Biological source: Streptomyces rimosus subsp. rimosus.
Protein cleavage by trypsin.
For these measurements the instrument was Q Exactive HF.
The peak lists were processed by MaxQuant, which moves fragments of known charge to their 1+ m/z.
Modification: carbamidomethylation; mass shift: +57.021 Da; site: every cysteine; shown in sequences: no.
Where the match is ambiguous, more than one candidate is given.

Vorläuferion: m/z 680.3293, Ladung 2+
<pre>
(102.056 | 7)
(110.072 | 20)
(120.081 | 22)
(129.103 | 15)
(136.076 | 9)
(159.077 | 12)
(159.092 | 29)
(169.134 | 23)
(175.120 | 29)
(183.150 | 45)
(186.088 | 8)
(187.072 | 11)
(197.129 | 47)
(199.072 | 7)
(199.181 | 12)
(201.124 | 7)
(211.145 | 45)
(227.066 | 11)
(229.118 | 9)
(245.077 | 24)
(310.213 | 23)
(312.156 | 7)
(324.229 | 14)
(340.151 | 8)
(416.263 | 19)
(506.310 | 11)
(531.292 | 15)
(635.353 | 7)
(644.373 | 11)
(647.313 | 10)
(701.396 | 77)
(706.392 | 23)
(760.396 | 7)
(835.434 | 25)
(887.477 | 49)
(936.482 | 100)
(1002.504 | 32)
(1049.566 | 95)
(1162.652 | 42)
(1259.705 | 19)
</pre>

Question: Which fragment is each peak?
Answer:
* 175.12 = y1 +R
* 416.26 = y3 +QL
* 531.29 = y4 +D
* 644.37 = y5 +L
* 701.40 = y6 +G
* 887.48 = y7 +W
* 1002.50 = y8 +D
* 245.08 = b2 +ED
* 227.07 = b2-H2O
* 340.15 = b3-H2O
* 102.06 = a1
* 159.09 = imm. W

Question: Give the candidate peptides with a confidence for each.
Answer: EDLDWGLDQLR
Confidence: 99%

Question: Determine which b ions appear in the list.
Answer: b2.

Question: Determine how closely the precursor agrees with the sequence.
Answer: The error is -1.9 ppm, given a calculated m/z of 680.3306.